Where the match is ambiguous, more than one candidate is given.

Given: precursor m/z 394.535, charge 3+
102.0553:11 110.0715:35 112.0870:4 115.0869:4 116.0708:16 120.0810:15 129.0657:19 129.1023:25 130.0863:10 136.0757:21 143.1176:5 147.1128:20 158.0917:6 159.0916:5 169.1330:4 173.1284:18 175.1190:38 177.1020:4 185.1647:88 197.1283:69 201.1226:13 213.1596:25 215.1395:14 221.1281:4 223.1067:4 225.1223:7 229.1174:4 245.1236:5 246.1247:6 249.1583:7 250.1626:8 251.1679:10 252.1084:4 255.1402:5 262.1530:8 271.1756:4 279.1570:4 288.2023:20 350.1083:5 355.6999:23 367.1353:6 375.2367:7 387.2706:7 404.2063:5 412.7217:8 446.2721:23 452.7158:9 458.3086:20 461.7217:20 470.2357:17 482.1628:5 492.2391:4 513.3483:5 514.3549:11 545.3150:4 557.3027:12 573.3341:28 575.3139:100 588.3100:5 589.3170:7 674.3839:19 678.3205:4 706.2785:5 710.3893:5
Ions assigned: a1 at 102.0553, imm H at 110.0715, imm R-NH3 at 112.0870, y1-NH3 at 158.0917, y1 at 175.1190, a2 at 215.1395, b2-H2O at 225.1223, y2-NH3 at 271.1756, y2 at 288.2023, y6++ at 355.6999, internal DNH at 367.1353, y3 at 387.2706, y7-NH3++ at 404.2063, y7++ at 412.7217, y4 at 458.3086, y8-NH3++ at 461.7217, y8++ at 470.2357, internal DNHD at 482.1628, y5 at 573.3341, b6-H2O at 706.2785, y6 at 710.3893
Best match: EIDNHDAVLR
Conf.: 0.99
Modified residues: none
Calculated mass: 1180.5836 Da
Bonds covered: 8 of 9
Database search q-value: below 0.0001
Protein match: Beta-galactoside alpha-2,6-sialyltransferase 1 (St6gal1, Q64685)
Precursor neutral mass: 1180.583 Da
Stretches of unproven order: E1-I2

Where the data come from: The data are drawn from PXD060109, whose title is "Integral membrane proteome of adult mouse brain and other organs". Sampled organism(s): Mus musculus. Label-free quantitative proteomics of integral membrane fractions from brain and other organs of adult wild-type mice, used to compare the abundance of calcium transport systems (PMCA, NCX, SERCA) across tissues. There is one run per tissue. The sample: genotype: wild type; material: spleen; extract: integral membrane fraction (carbonate-extracted); time: adult. Peptides were produced with trypsin as the protease.